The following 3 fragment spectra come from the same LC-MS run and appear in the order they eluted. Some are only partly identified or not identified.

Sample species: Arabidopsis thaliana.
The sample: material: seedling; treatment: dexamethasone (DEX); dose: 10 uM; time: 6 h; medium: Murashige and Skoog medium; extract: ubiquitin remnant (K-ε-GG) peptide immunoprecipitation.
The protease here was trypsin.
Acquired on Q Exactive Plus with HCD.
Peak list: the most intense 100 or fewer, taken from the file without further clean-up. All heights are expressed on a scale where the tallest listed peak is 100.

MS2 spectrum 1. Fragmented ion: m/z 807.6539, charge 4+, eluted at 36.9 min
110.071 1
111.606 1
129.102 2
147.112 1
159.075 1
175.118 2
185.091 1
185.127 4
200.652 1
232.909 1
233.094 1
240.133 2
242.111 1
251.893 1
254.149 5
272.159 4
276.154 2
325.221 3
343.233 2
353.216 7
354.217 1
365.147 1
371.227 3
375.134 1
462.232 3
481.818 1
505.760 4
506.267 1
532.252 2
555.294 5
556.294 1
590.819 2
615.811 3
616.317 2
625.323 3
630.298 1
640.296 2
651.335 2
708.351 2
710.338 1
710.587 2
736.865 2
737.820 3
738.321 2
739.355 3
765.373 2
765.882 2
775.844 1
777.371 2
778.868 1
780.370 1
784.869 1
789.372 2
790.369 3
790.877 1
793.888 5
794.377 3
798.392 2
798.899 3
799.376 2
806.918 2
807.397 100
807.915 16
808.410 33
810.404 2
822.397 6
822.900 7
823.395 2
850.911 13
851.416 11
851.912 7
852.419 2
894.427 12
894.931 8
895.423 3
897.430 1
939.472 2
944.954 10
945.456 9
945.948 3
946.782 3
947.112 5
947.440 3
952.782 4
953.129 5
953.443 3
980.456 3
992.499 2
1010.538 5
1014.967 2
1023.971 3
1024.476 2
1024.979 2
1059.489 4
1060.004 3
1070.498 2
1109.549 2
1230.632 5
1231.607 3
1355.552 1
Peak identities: y1 (147.112); y2 (276.154); y10 (1230.632); y10^2 (615.811); y11^2 (651.335); y13^2 (708.351); y14^2 (736.865); y15^2 (765.373); y16^2 (793.888); y17^2 (822.397); y18^2 (850.911); y19^2 (894.427); y20^2 (944.954); y20^3 (630.298); y21^2 (980.456); y22^2 (1023.971); y23^2 (1059.489); y33^3 (952.782); b2 (185.127); b3 (272.159); b4 (371.227); b12 (939.472); b13 (1010.538); y1-18 (129.102); y16-18^2 (784.869); y22-18^2 (1014.967); b3-18 (254.149); b4-18 (353.216); b13-18 (992.499); a4 (343.233); p^4 (807.397); internal-AS (159.075); internal-PS (185.091); internal-APA (240.133); internal-PSG (242.111); b4-18 iso1 (354.217); y10^2 iso1 (616.317); y17^2 iso1 (822.900); y17^2 iso2 (823.395); y18^2 iso1 (851.416); y18^2 iso2 (851.912); y18^2 iso3 (852.419); y19^2 iso1 (894.931); y20^2 iso1 (945.456); y22^2 iso1 (1024.476); y22^2 iso2 (1024.979)
Best candidate: LASVPSGGGGGVAVASATSGGGGGGGAPAAESKK[GG]EEK via the M+1 peak, 55%; or LASVPSGGGGGVAVASATSGGGGGGGAPAAESK[GG]KEEK via the M+1 peak, 35%; or LASVPSGGGGGVAVASATSGGGGGGGAPAAESKKEEK[GG] via the M+1 peak, 10%
Same sequence; the site is what is uncertain.

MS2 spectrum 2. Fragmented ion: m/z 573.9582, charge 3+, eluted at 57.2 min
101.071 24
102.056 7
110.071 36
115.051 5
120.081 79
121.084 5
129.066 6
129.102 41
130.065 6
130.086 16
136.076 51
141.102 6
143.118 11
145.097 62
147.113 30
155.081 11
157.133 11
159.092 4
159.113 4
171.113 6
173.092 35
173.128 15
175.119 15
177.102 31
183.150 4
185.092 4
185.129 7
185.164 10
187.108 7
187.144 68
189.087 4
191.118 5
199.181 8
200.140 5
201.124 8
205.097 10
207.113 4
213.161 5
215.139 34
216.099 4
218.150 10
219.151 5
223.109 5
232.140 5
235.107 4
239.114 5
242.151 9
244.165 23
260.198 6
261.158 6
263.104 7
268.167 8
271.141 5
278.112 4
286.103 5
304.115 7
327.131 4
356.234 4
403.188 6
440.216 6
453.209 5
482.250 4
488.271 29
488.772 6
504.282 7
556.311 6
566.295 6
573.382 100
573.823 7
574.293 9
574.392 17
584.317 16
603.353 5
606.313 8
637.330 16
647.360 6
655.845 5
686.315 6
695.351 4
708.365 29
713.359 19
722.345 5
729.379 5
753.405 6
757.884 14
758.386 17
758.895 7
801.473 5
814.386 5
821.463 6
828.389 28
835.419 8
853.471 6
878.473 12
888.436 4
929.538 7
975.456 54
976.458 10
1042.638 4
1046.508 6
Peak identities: y1 (147.113); y7^2 (482.250); y9^2 (606.313); y10^2 (655.845); y11^2 (729.379); y12^2 (757.884); b2 (205.097); y1-18 (129.102); y1-17 (130.086); a2 (177.102); immonium E (102.056); immonium F (120.081); immonium F iso1 (121.084); y12^2 iso1 (758.386); y12^2 iso2 (758.895)
Best candidate: GFGFVTFKDEK[GG]AMK via the M+1 peak, 55%; or GFGFVTFK[GG]DEKAMK via the M+1 peak, 20%; or something unlisted, 25%
Same sequence; the site is what is uncertain.

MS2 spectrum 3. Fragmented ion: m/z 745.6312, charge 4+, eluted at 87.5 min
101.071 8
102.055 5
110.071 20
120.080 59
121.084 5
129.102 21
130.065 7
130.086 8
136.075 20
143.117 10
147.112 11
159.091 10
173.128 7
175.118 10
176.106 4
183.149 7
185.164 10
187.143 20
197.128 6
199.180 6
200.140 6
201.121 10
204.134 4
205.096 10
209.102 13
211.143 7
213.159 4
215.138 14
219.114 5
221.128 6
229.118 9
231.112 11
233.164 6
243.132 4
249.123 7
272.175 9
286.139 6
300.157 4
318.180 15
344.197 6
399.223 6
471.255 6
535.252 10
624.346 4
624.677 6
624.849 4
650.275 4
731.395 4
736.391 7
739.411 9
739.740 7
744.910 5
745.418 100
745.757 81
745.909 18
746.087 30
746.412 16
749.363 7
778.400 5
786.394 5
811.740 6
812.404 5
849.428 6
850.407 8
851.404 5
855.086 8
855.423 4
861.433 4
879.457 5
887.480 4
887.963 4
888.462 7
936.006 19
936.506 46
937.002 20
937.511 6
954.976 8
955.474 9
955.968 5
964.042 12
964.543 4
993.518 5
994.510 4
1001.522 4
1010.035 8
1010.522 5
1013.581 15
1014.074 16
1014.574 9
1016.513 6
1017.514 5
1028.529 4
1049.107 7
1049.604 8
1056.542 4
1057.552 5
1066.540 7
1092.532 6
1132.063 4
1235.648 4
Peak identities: y1 (147.112); y5 (535.252); y6 (650.275); y7 (749.363); y8 (850.407); y9 (1092.532); y19^2 (1066.540); y20^2 (1132.063); y22^3 (811.740); b2 (205.096); b3 (318.180); y1-18 (129.102); y1-17 (130.086); y5-64 (471.255); y8-64 (786.394); y9-64 (1028.529); y19-18^2 (1057.552); b19-17^2 (1056.542); internal-VEG (286.139); internal-EGL (300.157); internal-GIVE (399.223); immonium Q (101.071); immonium E (102.055); immonium H (110.071); immonium F (120.080); immonium F iso1 (121.084); y8 iso1 (851.404)
Best candidate: FGIVEGLMTTVHSITATQK[GG]TVDGPSM[Oxidation]K via the M+1 peak, 90%
Formula: C128H212N34O43S2; Order not shown by the fragments: F1-G2, V4-E5, G6-L7, T9-Q18, G23-M26